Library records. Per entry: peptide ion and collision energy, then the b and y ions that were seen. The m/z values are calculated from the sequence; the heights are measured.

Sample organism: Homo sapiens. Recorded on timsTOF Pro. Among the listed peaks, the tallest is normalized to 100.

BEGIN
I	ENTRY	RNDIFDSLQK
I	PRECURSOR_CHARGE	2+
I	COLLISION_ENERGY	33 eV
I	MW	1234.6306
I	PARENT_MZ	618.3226
    386.18 <74.7> = b3
    475.29 <40.6> = y4
    499.26 <65.9> = b4
    590.31 <72.9> = y5
    646.33 <48.8> = b5
    761.36 <5.9> = b6
    848.39 <100.0> = b7
    850.47 <28.2> = y7
    961.47 <70.6> = b8
    1079.54 <46.5> = y9
    1089.53 <71.8> = b9
END

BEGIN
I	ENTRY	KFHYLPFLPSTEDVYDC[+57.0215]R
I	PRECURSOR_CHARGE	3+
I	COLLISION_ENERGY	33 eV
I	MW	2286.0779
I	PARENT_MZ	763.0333
    335.15 <32.3> = y2
    393.72 <41.8> = b6^2
    413.23 <23.0> = b3
    450.18 <57.1> = y3
    467.25 <35.4> = b7^2
    523.79 <43.3> = b8^2
    529.22 <45.0> = y8^2
    572.32 <39.0> = b9^2
    576.29 <33.0> = b4
    613.24 <75.9> = y4
    621.26 <100.0> = y10^2
    677.80 <38.3> = y11^2
    689.38 <21.3> = b5
    712.31 <48.2> = y5
    730.88 <45.8> = b12^2
    751.34 <25.9> = y12^2
    786.43 <24.8> = b6
    788.40 <3.9> = b13^2
    799.86 <46.8> = y13^2
    827.34 <38.6> = y6
    837.93 <33.3> = b14^2
    933.50 <27.7> = b7
    956.38 <25.9> = y7
    1046.58 <56.0> = b8
    1057.43 <23.8> = y8
    1144.46 <19.5> = y9
    1241.51 <63.1> = y10
    1354.59 <32.3> = y11
END

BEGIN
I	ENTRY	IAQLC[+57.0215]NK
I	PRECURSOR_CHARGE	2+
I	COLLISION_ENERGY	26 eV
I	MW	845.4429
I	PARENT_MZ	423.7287
    313.19 <100.0> = b3
    421.19 <40.7> = y3
    534.27 <42.2> = y4
    662.33 <48.1> = y5
    733.37 <85.2> = y6
END

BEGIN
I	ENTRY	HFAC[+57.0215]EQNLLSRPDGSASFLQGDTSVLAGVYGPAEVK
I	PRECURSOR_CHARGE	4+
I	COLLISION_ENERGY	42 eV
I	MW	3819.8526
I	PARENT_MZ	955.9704
    375.22 <38.7> = y3
    382.20 <48.4> = y7^2
    446.26 <40.9> = y4
    543.31 <40.0> = y5
    552.31 <31.6> = y11^2
    557.26 <51.6> = b9^2
    600.34 <40.9> = y6
    727.35 <49.3> = b12^2
    763.40 <66.7> = y7
    784.87 <51.1> = b13^2
    856.89 <40.0> = b15^2
    862.47 <15.6> = y8
    887.35 <39.1> = b7
    892.41 <29.8> = b16^2
    919.49 <100.0> = y9
    935.93 <54.2> = b17^2
    990.53 <15.1> = y10
    1000.43 <30.2> = b8
    1009.46 <24.4> = b18^2
    1066.00 <36.5> = b19^2
    1103.61 <35.1> = y11
    1130.03 <30.2> = b20^2
    1158.54 <32.4> = b21^2
    1202.68 <30.2> = y12
    1216.06 <33.8> = b22^2
    1266.58 <77.3> = b23^2
    1289.71 <26.2> = y13
    1356.65 <27.6> = b11
    1359.63 <49.8> = b25^2
END

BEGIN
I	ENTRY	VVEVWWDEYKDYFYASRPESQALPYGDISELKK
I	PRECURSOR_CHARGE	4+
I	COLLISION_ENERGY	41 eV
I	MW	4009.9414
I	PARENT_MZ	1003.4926
    328.19 <69.8> = b3
    427.26 <100.0> = b4
    575.31 <62.1> = y10^2
    613.33 <62.9> = b5
    717.45 <50.0> = y6
    799.41 <79.3> = b6
    806.87 <7.8> = b12^2
    889.50 <77.6> = y8
    961.94 <65.5> = b14^2
    1045.05 <48.3> = y19^2
    1052.56 <56.1> = y9
    1119.02 <53.5> = b17^2
    1126.58 <60.4> = y20^2
    1149.61 <98.3> = y10
    1375.13 <77.6> = b22^2
    1431.67 <100.0> = b23^2
END

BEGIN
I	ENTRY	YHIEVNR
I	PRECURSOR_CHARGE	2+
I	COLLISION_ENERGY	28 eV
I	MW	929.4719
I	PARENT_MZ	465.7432
    301.13 <7.5> = b2
    388.23 <6.1> = y3
    414.21 <14.3> = b3
    517.27 <55.0> = y4
    543.26 <16.6> = b4
    630.36 <100.0> = y5
    642.32 <12.3> = b5
    767.42 <15.6> = y6
END

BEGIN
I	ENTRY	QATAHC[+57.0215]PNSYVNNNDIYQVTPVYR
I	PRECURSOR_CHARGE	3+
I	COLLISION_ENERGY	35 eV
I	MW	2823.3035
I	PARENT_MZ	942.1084
    509.25 <63.1> = b5
    534.30 <22.5> = y4
    635.35 <54.1> = y5
    669.28 <56.7> = b6
    786.34 <57.7> = b14^2
    862.48 <54.9> = y7
    929.46 <71.2> = y15^2
    967.41 <77.5> = b9
    981.92 <94.6> = b17^2
    1025.54 <50.4> = y8
    1045.95 <100.0> = b18^2
    1095.49 <59.5> = b19^2
    1130.47 <43.2> = b10
    1229.54 <22.5> = b11
END

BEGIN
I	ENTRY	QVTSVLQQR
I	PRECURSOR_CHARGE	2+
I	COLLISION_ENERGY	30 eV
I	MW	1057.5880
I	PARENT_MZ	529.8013
    228.13 <32.3> = b2
    303.18 <23.0> = y2
    416.21 <13.8> = b4
    431.24 <14.1> = y3
    544.32 <42.0> = y4
    643.39 <24.7> = y5
    730.42 <39.3> = y6
    756.43 <19.8> = b7
    831.47 <100.0> = y7
    930.54 <26.0> = y8
END

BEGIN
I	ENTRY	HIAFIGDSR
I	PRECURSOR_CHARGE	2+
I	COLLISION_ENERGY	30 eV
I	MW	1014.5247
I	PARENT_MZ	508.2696
    251.15 <12.5> = b2
    262.15 <24.9> = y2
    322.19 <10.2> = b3
    434.20 <11.9> = y4
    469.26 <13.6> = b4
    547.28 <19.7> = y5
    582.34 <17.1> = b5
    694.35 <16.5> = y6
    754.39 <34.2> = b7
    765.39 <100.0> = y7
    878.47 <19.3> = y8
END

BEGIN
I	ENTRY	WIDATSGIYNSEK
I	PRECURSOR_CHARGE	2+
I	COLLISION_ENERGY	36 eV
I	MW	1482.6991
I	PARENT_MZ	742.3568
    363.19 <56.2> = y3
    415.20 <63.9> = b3
    477.23 <79.2> = y4
    486.23 <38.9> = b4
    587.28 <38.9> = b5
    640.29 <85.4> = y5
    674.31 <60.4> = b6
    753.38 <51.4> = y6
    810.40 <45.1> = y7
    844.42 <35.4> = b8
    897.43 <31.2> = y8
    998.48 <100.0> = y9
    1007.48 <61.8> = b9
    1069.52 <29.2> = y10
    1184.54 <76.4> = y11
    1297.63 <13.9> = y12
END

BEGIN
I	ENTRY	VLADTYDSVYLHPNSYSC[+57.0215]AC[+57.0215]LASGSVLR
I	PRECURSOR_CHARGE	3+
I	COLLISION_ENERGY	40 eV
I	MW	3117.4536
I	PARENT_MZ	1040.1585
    284.20 <48.3> = b3
    399.22 <66.5> = b4
    474.30 <42.3> = y4
    500.27 <43.6> = b5
    531.32 <45.0> = y5
    618.36 <34.2> = y6
    663.33 <51.0> = b6
    689.39 <69.1> = y7
    802.48 <35.6> = y8
    871.40 <78.5> = y16^2
    962.51 <43.6> = y9
    964.46 <53.0> = b9
    996.47 <42.9> = y18^2
    1043.46 <68.5> = b18^2
    1078.01 <83.9> = y19^2
    1127.53 <6.0> = b10
    1127.54 <49.7> = y20^2
    1171.06 <61.8> = y21^2
    1193.58 <35.6> = y11
    1215.54 <34.2> = b21^2
    1228.57 <100.0> = y22^2
    1251.06 <40.3> = b22^2
    1310.10 <52.3> = y23^2
    1360.63 <63.1> = y24^2
    1377.67 <47.0> = b12
    1453.66 <56.4> = y26^2
END